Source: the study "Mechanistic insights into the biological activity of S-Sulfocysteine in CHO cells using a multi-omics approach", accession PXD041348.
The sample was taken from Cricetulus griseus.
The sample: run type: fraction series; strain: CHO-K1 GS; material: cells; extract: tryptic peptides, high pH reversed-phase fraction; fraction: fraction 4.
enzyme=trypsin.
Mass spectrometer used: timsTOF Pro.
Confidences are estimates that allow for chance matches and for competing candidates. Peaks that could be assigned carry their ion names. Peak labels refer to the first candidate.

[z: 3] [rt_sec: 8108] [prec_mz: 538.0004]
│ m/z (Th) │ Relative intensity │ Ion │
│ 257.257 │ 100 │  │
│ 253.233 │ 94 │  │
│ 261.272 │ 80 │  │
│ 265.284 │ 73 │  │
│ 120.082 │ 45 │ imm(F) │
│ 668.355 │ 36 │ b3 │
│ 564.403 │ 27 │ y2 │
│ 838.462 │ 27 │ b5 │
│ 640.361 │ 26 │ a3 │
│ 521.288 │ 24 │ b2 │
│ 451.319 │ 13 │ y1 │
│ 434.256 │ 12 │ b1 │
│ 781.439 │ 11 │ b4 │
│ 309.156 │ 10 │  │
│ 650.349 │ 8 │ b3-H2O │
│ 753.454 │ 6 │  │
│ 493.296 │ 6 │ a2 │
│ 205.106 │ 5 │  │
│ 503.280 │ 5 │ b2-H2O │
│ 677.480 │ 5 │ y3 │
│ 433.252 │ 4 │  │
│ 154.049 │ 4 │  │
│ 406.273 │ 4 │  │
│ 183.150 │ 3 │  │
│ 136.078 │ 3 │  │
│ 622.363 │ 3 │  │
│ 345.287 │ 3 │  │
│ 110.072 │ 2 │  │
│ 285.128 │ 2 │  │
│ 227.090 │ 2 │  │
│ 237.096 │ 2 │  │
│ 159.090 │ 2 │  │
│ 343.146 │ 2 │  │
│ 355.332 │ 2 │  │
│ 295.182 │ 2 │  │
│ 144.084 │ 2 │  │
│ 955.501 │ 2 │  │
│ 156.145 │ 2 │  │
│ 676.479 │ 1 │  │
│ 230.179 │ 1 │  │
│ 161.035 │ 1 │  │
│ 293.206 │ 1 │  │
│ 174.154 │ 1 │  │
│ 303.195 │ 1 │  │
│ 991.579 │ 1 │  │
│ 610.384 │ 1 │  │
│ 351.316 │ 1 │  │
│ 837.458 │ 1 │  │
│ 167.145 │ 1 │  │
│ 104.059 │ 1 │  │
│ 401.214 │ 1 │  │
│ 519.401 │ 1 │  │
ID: (+304.21)-ESFLGPILK(+304.21), confident
Modified residues: a TMTpro tag on the N-terminus and a TMTpro tag on K9; Molecular formula: C64[13C]14H128N12[15N]4O19; Calculated monoisotopic mass: 1610.9893 Da; Mass error: -6.1 ppm; Explained intensity: 36%; Cleavages seen: 8 of 8; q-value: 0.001; Residues whose order the peaks leave open: none